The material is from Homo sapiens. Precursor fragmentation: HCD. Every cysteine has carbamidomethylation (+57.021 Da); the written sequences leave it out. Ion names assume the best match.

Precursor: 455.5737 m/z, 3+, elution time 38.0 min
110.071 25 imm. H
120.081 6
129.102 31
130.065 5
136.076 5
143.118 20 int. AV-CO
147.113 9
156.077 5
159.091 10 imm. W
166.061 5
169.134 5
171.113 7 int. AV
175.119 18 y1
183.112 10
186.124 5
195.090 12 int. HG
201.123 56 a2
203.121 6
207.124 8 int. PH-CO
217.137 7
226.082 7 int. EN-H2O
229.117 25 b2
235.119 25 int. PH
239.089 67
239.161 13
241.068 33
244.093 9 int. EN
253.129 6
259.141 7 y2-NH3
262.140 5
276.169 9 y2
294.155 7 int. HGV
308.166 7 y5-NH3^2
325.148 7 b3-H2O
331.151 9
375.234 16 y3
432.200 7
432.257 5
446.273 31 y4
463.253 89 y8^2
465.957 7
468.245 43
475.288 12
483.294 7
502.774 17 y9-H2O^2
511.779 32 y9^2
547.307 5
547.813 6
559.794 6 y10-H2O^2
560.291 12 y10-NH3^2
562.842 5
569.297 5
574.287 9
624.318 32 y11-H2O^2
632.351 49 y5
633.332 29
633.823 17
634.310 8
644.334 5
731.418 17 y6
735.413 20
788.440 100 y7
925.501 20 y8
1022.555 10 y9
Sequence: VENPHGVWAVTR [99%]
Mods: none
Chemical formula: C61H93N19O17
Explained intensity: 62%
Cleavages seen: 10 of 11
Source protein: Prolyl 3-hydroxylase 3 (P3H3, Q8IVL6)
Protein's organism: Homo sapiens
Measured neutral mass: 1363.699 Da
Order not shown by the fragments: V1-E2